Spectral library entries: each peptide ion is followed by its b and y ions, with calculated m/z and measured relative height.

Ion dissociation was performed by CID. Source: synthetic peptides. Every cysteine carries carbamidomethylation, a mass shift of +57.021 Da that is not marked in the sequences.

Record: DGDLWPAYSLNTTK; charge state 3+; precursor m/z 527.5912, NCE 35
• 173.056 <20> b2
• 175.108 <10> y3^2+
• 288.083 <100> b3
• 332.187 <10> y6^2+
• 401.167 <70> b4
• 413.719 <80> y7^2+
• 449.237 <10> y8^2+
• 463.251 <30> y4
• 497.764 <90> y9^2+
• 576.335 <30> y5
• 587.246 <80> b5
• 590.803 <90> y10^2+
• 647.346 <30> y11^2+
• 663.367 <50> y6
• 684.299 <80> b6
• 704.859 <20> y12^2+
• 733.370 <10> y13^2+
• 755.336 <60> b7
• 826.430 <30> y7
• 918.399 <20> b8

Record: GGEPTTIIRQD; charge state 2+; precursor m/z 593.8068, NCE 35
• 244.093 <7> b3
• 262.103 <8> y2
• 341.146 <4> b4
• 373.214 <2> y6^2+
• 418.204 <43> y3
• 423.738 <7> y7^2+
• 442.193 <10> b5
• 463.259 <21> b9^2+
• 472.264 <100> y8^2+
• 527.288 <87> b10^2+
• 531.289 <48> y4
• 536.785 <10> y9^2+
• 543.241 <24> b6
• 565.296 <32> y10^2+
• 644.373 <20> y5
• 656.325 <28> b7
• 745.420 <14> y6
• 769.409 <32> b8
• 846.468 <7> y7
• 925.510 <19> b9
• 943.521 <24> y8
• 1053.569 <2> b10

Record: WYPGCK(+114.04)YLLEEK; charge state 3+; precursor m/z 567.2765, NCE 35
• 259.645 <2> y4^2+
• 276.155 <2> y2
• 350.150 <8> b2
• 405.198 <1> y3
• 447.203 <41> b3
• 518.282 <5> y4
• 535.232 <1> b7^2+
• 591.774 <1> b8^2+
• 627.313 <1> y9^2+
• 631.366 <4> y5
• 648.316 <2> b9^2+
• 675.840 <100> y10^2+
• 757.371 <2> y11^2+
• 794.429 <2> y6

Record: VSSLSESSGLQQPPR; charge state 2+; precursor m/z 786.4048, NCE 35
• 272.172 <2> y2
• 369.224 <100> y3
• 387.224 <1> b4
• 474.256 <1> b5
• 497.283 <36> y4
• 593.297 <1> y11^2+
• 603.298 <5> b6
• 625.342 <31> y5
• 649.839 <3> y12^2+
• 690.330 <3> b7
• 693.355 <6> y13^2+
• 738.426 <8> y6
• 777.362 <19> b8
• 795.447 <27> y7
• 834.384 <3> b9
• 882.479 <19> y8
• 947.468 <12> b10
• 969.511 <29> y9
• 1075.527 <21> b11
• 1098.554 <11> y10
• 1185.586 <40> y11
• 1203.585 <99> b12
• 1300.638 <3> b13
• 1397.691 <1> b14

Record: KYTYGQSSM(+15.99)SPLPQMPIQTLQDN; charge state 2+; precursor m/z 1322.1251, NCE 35
• 489.230 <1> y4
• 556.277 <3> b4
• 590.278 <5> y5
• 718.337 <6> y6
• 741.357 <5> b6
• 828.389 <5> b7
• 915.421 <5> b8
• 928.473 <43> y8
• 1027.490 <5> b18^2+
• 1059.514 <23> y9
• 1062.456 <13> b9
• 1149.488 <20> b10
• 1187.573 <4> y10
• 1246.541 <3> b11
• 1284.625 <100> y11
• 1359.625 <95> b12
• 1397.709 <3> y12
• 1456.678 <3> b13
• 1494.762 <11> y13
• 1581.794 <6> y14
• 1584.736 <19> b14
• 1715.777 <32> b15
• 1815.862 <3> y16
• 1902.894 <3> y17
• 1925.914 <4> b17